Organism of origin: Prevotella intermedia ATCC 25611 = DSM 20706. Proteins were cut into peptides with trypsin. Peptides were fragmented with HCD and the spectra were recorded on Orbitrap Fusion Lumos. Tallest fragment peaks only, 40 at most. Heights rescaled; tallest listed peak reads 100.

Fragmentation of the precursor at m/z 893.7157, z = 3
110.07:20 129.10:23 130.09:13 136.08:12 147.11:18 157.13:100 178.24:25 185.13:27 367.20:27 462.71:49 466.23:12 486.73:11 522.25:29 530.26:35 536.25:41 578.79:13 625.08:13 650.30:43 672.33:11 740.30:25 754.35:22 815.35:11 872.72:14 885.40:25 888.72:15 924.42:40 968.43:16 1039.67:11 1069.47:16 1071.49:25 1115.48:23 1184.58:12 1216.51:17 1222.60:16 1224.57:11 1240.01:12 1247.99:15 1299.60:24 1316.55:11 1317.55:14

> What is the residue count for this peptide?
Residue count: 22.

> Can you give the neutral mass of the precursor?
2678.125 Da, i.e. (m/z − 1.00728) × 3.

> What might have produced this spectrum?
AISEDRHDFIDSC[+57.0215]TM[+15.9949]MSHYGYK
How sure: very likely
Alternative assignments: AISEDRHDFIDSC[+57.0215]TMM[+15.9949]SHYGYK (long shot)
The doubt is over which residue is modified.

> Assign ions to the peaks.
immonium H = 110.07; y1-H2O+ = 129.10; y1-NH3+ = 130.09; immonium Y = 136.08; y1+ = 147.11; a2+ = 157.13; b2+ = 185.13; y3+ = 367.20; b8++ = 462.71; y4+ = 530.26; b9++ = 536.25; b11++ = 650.30; b6+ = 672.33; y6+ = 754.35; b14-H2O++ = 815.35; y7+ = 885.40; b8+ = 924.42; y8-CH4SO+ = 968.43; y9-CH4SO+ = 1069.47; b9+ = 1071.49; b10+ = 1184.58; b11+ = 1299.60

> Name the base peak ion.
Assignment for m/z 157.13: a2+, i.e. the first 2 residues (AI), charge 1+, minus CO.

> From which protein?
2-C-methyl-D-erythritol 4-phosphate cytidylyltransferase (CUC04_05380, A0A2G9IGG7), residues 181 to 202; it is shared, with other genes numbering 6.